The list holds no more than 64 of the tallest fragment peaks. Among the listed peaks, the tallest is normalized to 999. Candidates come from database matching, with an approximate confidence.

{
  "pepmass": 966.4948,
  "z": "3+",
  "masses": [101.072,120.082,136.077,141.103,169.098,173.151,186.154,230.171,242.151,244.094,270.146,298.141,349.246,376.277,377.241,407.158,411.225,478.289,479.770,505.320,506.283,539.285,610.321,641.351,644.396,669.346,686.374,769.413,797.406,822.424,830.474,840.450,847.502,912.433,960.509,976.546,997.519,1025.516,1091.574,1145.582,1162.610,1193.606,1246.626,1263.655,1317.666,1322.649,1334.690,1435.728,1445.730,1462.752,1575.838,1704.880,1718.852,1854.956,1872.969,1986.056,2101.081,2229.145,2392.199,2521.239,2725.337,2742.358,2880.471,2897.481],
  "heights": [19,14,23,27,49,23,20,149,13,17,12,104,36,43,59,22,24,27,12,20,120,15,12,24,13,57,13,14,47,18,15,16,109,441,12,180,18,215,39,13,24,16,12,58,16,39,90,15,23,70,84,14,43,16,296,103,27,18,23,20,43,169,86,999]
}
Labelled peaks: 376.28 y1 +K[TMT6plex], 505.32 y2 +E, 847.50 y4 +WR, 976.55 y5 +E, 1091.57 y6 +D, 1162.61 y7 +A, 1263.66 y8 +T, 1334.69 y9 +A, 1462.75 y10 +Q, 1575.84 y11 +L, 1704.88 y12 +E, 1872.97 y14 +PA, 1986.06 y15 +I, 2101.08 y16 +D, 2229.15 y17 +Q, 2392.20 y18 +Y, 2521.24 y19 +E, 377.24 b1 +[TMT6plex]-F, 506.28 b2 +E, 669.35 b3 +Y, 797.41 b4 +Q, 912.43 b5 +D, 1025.52 b6 +I, 1193.61 b8 +PA, 1322.65 b9 +E, 1435.73 b10 +L, 644.40 y3-NH3, 830.47 y4-NH3, 479.77 y5-H2O(2+), 1145.58 y7-NH3, 1246.63 y8-NH3, 1317.67 y9-NH3, 1445.73 y10-NH3, 1854.96 y14-H2O, 1718.85 b13-NH3, 349.25 a1, 478.29 a2, 641.35 a3, 769.41 a4, 997.52 a6, 2897.48 parent, 141.10 int PA-CO, 169.10 int PA, 242.15 int LQ, 244.09 int QD, 298.14 int PAE, 407.16 int YQD, 411.23 int IPAE, 539.29 int PAELQ, 610.32 int PAELQA, 101.07 imm(Q), 120.08 imm(F), 136.08 imm(Y), 230.17 cleaved tag
ID: [TMT6plex]-FEYQDIPAELQATADEWREK[TMT6plex]
Conf.: confident
Competing matches: none
Formula: C125[13C]8H199N29[15N]2O41 | Monoisotopic mass: 2896.4649 Da | Bonds covered: 17 of 19 | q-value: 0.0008 | Source protein: Elongation factor G (fusA, Q0K611) | Position in protein: 202-221 | Precursor neutral mass: 2896.463 Da | Order taken from the database: P7-A8, W17-R18

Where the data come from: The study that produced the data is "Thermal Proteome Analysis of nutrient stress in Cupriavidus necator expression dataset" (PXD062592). Sample organism: Cupriavidus necator H16. Experimental condition: strain: H16; material: cells. The digesting enzyme was trypsin. Instrument used: Q Exactive. Charge deconvolution was applied to those fragments whose charge was readable.